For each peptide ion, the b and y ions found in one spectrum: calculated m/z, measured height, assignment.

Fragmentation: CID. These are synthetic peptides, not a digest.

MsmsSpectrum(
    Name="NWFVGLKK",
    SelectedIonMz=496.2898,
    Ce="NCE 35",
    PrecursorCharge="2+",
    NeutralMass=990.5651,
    mz=[147.113, 223.160, 272.694, 275.208, 301.130, 346.229, 388.292, 423.237, 439.268, 445.313, 448.198, 544.382, 547.266, 604.288, 691.450, 717.372, 845.467, 877.529],
    intensity=[2, 1, 1, 3, 22, 1, 1, 1, 24, 17, 18, 22, 4, 1, 100, 5, 2, 3],
    ann=["y1", "y4^2", "y5^2", "y2", "b2", "y6^2", "y3", "b7^2", "y7^2", "y4", "b3", "y5", "b4", "b5", "y6", "b6", "b7", "y7"]
)

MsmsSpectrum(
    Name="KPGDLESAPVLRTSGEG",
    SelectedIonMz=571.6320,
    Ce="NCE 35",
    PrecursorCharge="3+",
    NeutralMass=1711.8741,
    mz=[205.082, 226.155, 256.147, 262.103, 283.176, 303.646, 320.669, 349.135, 360.188, 364.185, 398.203, 399.703, 448.230, 450.183, 458.248, 493.767, 497.764, 511.287, 537.283, 554.306, 601.804, 606.284, 632.356, 640.330, 658.346, 682.880, 719.368, 726.396, 727.362, 744.370, 754.907, 792.897, 798.399, 818.437, 819.428, 895.452, 915.489, 986.527, 994.520, 1073.559],
    intensity=[1, 1, 1, 6, 1, 1, 1, 2, 3, 1, 1, 14, 9, 8, 100, 4, 16, 1, 8, 15, 1, 14, 22, 2, 1, 6, 18, 69, 12, 1, 17, 1, 61, 5, 35, 1, 22, 1, 2, 1],
    ann=["y2", "b2", "b5^2", "y3", "b3", "y6^2", "b6^2", "y4", "y7^2", "b7^2", "b4", "b8^2", "b9^2", "y5", "y9^2", "y10^2", "b10^2", "b5", "y11^2", "b11^2", "y12^2", "y6", "b12^2", "b6", "y13^2", "b13^2", "y7", "b14^2", "b7", "y15^2", "b15^2", "y16^2", "b8", "y8", "b16^2", "b9", "y9", "y10", "b10", "y11"]
)

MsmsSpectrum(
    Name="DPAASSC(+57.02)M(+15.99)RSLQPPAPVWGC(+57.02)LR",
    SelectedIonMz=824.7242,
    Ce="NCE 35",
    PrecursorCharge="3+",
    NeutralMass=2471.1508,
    mz=[253.131, 284.124, 288.203, 346.171, 355.161, 442.193, 444.231, 448.234, 479.750, 496.700, 505.255, 528.276, 529.225, 540.216, 576.803, 596.758, 640.832, 660.787, 689.256, 691.334, 697.374, 709.314, 740.890, 757.840, 790.403, 793.359, 836.291, 841.885, 887.456, 891.419, 958.493, 972.474, 984.459, 992.392, 1012.969, 1015.990, 1055.546, 1079.424, 1095.024, 1130.543, 1149.527, 1152.598, 1179.069, 1192.509, 1280.657, 1320.567, 1417.620, 1480.773, 1585.710, 1636.874, 1682.762, 1783.909],
    intensity=[1, 2, 1, 1, 2, 2, 3, 4, 1, 2, 2, 2, 2, 3, 100, 6, 3, 52, 4, 4, 3, 8, 5, 4, 5, 13, 1, 2, 11, 3, 4, 6, 3, 3, 2, 7, 9, 5, 4, 2, 4, 35, 1, 6, 3, 33, 1, 1, 1, 1, 1, 1],
    ann=["y4^2", "b3", "y2", "y5^2", "b4", "b5", "y7^2", "y3", "y8^2", "b9^2", "y4", "y9^2", "b6", "b10^2", "y10^2", "b11^2", "y11^2", "b12^2", "b7", "y5", "y12^2", "b13^2", "y13^2", "b14^2", "y6", "b15^2", "b8", "b16^2", "y7", "b17^2", "y8", "y16^2", "b18^2", "b9", "b19^2", "y17^2", "y9", "b10", "y19^2", "y20^2", "b21^2", "y10", "y21^2", "b11", "y11", "b12", "b13", "y13", "b15", "y14", "b16", "y15"]
)

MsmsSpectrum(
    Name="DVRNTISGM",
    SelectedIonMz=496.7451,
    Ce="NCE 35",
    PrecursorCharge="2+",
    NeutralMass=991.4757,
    mz=[150.058, 207.080, 215.103, 243.127, 294.112, 350.193, 371.204, 393.709, 407.196, 422.220, 439.232, 485.247, 508.244, 586.294, 622.286, 699.378, 778.388, 786.410, 843.432],
    intensity=[16, 19, 3, 1, 52, 1, 7, 1, 7, 11, 2, 4, 1, 9, 5, 100, 11, 36, 21],
    ann=["y1", "y2", "b2", "b4^2", "y3", "b6^2", "b3", "b7^2", "y4", "b8^2", "y8^2", "b4", "y5", "b5", "y6", "b6", "y7", "b7", "b8"]
)

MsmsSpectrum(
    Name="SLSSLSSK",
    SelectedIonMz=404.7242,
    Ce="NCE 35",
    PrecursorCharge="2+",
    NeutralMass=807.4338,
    mz=[147.113, 201.123, 234.145, 261.150, 288.155, 304.666, 321.177, 361.208, 375.187, 434.261, 488.271, 521.293, 575.304, 608.325, 662.336, 721.409],
    intensity=[4, 34, 1, 1, 3, 1, 4, 2, 4, 2, 1, 5, 1, 100, 4, 1],
    ann=["y1", "b2", "y2", "y5^2", "b3", "y6^2", "y3", "y7^2", "b4", "y4", "b5", "y5", "b6", "y6", "b7", "y7"]
)

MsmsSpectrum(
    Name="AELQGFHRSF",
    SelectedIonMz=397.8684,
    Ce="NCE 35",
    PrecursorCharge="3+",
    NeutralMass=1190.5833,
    mz=[166.086, 201.087, 205.113, 253.118, 347.177, 375.688, 392.193, 409.219, 439.717, 442.230, 470.243, 496.259, 499.251, 513.759, 546.278, 560.780, 646.320, 693.347, 750.368, 783.378],
    intensity=[6, 11, 1, 1, 1, 5, 10, 1, 6, 1, 1, 100, 1, 3, 1, 10, 1, 1, 1, 1],
    ann=["y1", "b2", "y3^2", "y2", "y5^2", "y6^2", "b7^2", "y3", "y7^2", "b4", "b8^2", "y8^2", "b5", "b9^2", "y4", "y9^2", "b6", "y5", "y6", "b7"]
)

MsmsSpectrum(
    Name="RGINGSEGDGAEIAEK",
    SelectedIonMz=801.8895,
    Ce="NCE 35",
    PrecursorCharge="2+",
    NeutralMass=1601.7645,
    mz=[276.155, 327.214, 347.193, 386.191, 441.257, 443.704, 445.217, 460.277, 472.215, 498.278, 507.734, 553.254, 572.255, 585.310, 589.319, 628.797, 638.786, 660.356, 664.315, 695.328, 714.353, 717.378, 728.837, 771.374, 832.405, 886.401, 889.426, 943.423, 1014.460, 1018.469, 1105.501, 1143.503, 1162.522, 1256.587, 1276.565, 1327.624, 1389.649, 1446.671, 1456.666],
    intensity=[6, 2, 23, 1, 5, 2, 1, 24, 6, 6, 6, 1, 14, 6, 8, 4, 1, 3, 2, 2, 21, 75, 2, 7, 2, 100, 15, 7, 18, 1, 1, 85, 3, 39, 1, 34, 1, 2, 36],
    ann=["y2", "b3", "y3", "b8^2", "b4", "b9^2", "y9^2", "y4", "b10^2", "b5", "b11^2", "y11^2", "b12^2", "b6", "y5", "b13^2", "y13^2", "y6", "b14^2", "y14^2", "b7", "y7", "b15^2", "b8", "y8", "b9", "y9", "b10", "b11", "y10", "y11", "b12", "y12", "b13", "y13", "b14", "y14", "y15", "b15"]
)

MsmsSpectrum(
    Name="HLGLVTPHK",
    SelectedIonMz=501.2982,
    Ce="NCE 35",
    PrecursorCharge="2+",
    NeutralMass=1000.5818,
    mz=[147.113, 211.132, 251.150, 284.172, 291.174, 308.172, 311.190, 347.716, 376.227, 381.224, 421.256, 428.245, 432.769, 482.272, 520.324, 581.341, 621.372, 694.425, 718.425, 751.446, 855.484, 864.530],
    intensity=[1, 1, 52, 3, 1, 3, 1, 1, 1, 11, 12, 15, 5, 11, 8, 11, 10, 5, 3, 100, 9, 16],
    ann=["y1", "b4^2", "b2", "y2", "y5^2", "b3", "b6^2", "y6^2", "y7^2", "y3", "b4", "b8^2", "y8^2", "y4", "b5", "y5", "b6", "y6", "b7", "y7", "b8", "y8"]
)

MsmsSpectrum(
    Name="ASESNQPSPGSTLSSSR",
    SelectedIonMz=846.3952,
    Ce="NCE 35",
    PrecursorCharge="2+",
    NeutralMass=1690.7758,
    mz=[262.151, 288.119, 349.183, 375.151, 436.215, 446.230, 489.194, 538.273, 549.299, 602.302, 617.253, 650.347, 659.323, 702.839, 714.305, 737.379, 767.361, 794.400, 801.337, 810.877, 891.453, 898.390, 955.412, 978.485, 1042.444, 1075.538, 1143.491, 1203.596, 1256.575, 1317.639, 1343.607, 1404.671, 1430.639, 1517.671, 1533.714],
    intensity=[1, 1, 3, 1, 7, 1, 2, 1, 4, 1, 18, 5, 2, 6, 1, 2, 7, 2, 11, 2, 38, 1, 1, 6, 2, 100, 2, 6, 3, 2, 2, 1, 1, 1, 1],
    ann=["y2", "b3", "y3", "b4", "y4", "y9^2", "b5", "y11^2", "y5", "y12^2", "b6", "y6", "y13^2", "y14^2", "b7", "y7", "y15^2", "y8", "b8", "y16^2", "y9", "b9", "b10", "y10", "b11", "y11", "b12", "y12", "b13", "y13", "b14", "y14", "b15", "b16", "y15"]
)

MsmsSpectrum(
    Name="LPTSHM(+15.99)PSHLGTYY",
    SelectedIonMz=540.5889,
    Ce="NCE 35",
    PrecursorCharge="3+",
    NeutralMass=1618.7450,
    mz=[182.081, 211.144, 268.645, 312.192, 342.163, 345.145, 377.182, 399.224, 434.205, 446.192, 469.224, 503.214, 536.283, 559.277, 587.787, 611.271, 616.298, 638.311, 654.788, 683.318, 705.311, 719.843, 753.838, 840.389, 867.403, 937.441, 1004.462, 1084.477, 1117.546, 1174.567, 1221.536, 1308.568],
    intensity=[9, 2, 1, 1, 2, 3, 1, 1, 1, 1, 1, 30, 1, 2, 2, 1, 1, 9, 2, 1, 26, 100, 30, 1, 1, 3, 1, 1, 1, 1, 1, 1],
    ann=["y1", "b2", "b5^2", "b3", "b6^2", "y2", "y6^2", "b4", "b8^2", "y3", "y8^2", "y4", "b5", "b10^2", "b11^2", "y10^2", "y5", "b12^2", "y11^2", "b6", "y12^2", "b13^2", "y13^2", "y7", "b8", "y8", "b9", "y9", "b10", "b11", "y10", "y11"]
)

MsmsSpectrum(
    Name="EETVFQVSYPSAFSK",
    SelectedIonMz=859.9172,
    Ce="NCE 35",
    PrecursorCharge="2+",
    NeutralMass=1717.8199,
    mz=[259.092, 360.140, 381.213, 452.250, 459.209, 539.282, 557.282, 606.277, 630.817, 636.335, 680.351, 730.875, 734.336, 795.396, 799.398, 833.404, 886.430, 920.436, 985.499, 1083.499, 1113.557, 1180.552, 1260.626, 1267.584, 1338.621, 1359.694, 1460.742, 1485.690, 1572.722],
    intensity=[1, 3, 5, 3, 5, 2, 2, 4, 4, 100, 1, 8, 9, 1, 80, 23, 68, 28, 29, 34, 20, 1, 33, 3, 4, 6, 3, 6, 2],
    ann=["b2", "b3", "y3", "y4", "b4", "y5", "y10^2", "b5", "y11^2", "y6", "y12^2", "y13^2", "b6", "y14^2", "y7", "b7", "y8", "b8", "y9", "b9", "y10", "b10", "y11", "b11", "b12", "y12", "y13", "b13", "b14"]
)

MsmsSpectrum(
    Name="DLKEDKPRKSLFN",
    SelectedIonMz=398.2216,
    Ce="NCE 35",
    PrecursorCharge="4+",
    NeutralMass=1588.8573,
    mz=[133.061, 179.110, 229.118, 243.632, 255.485, 276.148, 280.129, 287.836, 301.145, 357.213, 365.193, 382.724, 411.891, 413.719, 431.251, 437.586, 454.589, 486.609, 491.769, 495.298, 599.333, 601.283, 608.340, 617.333, 655.875, 681.380, 729.378, 729.409, 826.430, 861.494, 982.532],
    intensity=[6, 1, 2, 1, 1, 1, 1, 1, 1, 4, 22, 42, 1, 1, 6, 7, 26, 100, 1, 4, 2, 3, 1, 1, 1, 1, 2, 2, 1, 1, 1],
    ann=["y1", "b3^2", "b2", "b4^2", "y6^3", "b7^3", "y2", "y7^3", "b5^2", "b3", "b6^2", "y6^2", "y10^3", "b7^2", "y7^2", "b11^3", "y11^3", "b12^3", "b8^2", "y8^2", "b10^2", "b5", "y5", "y10^2", "b11^2", "y11^2", "b6", "b12^2", "b7", "y7", "b8"]
)

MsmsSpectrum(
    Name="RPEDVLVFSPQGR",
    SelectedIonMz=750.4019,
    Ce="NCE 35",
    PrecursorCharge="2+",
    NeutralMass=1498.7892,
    mz=[232.140, 254.161, 346.180, 360.199, 383.204, 405.229, 452.256, 457.252, 498.231, 522.280, 544.284, 559.304, 597.299, 623.825, 634.835, 663.346, 672.351, 691.352, 710.383, 790.421, 809.452, 903.505, 956.520, 1002.573, 1043.552, 1117.600, 1140.605, 1246.643, 1268.663, 1325.685, 1343.695],
    intensity=[1, 6, 3, 5, 18, 5, 2, 15, 76, 6, 10, 5, 9, 6, 32, 17, 9, 18, 21, 6, 18, 14, 17, 100, 25, 26, 7, 13, 7, 18, 17],
    ann=["y2", "b2", "y6^2", "y3", "b3", "b7^2", "y8^2", "y4", "b4", "b9^2", "y5", "y10^2", "b5", "y11^2", "b11^2", "b12^2", "y12^2", "y6", "b6", "y7", "b7", "y8", "b8", "y9", "b9", "y10", "b10", "y11", "b11", "b12", "y12"]
)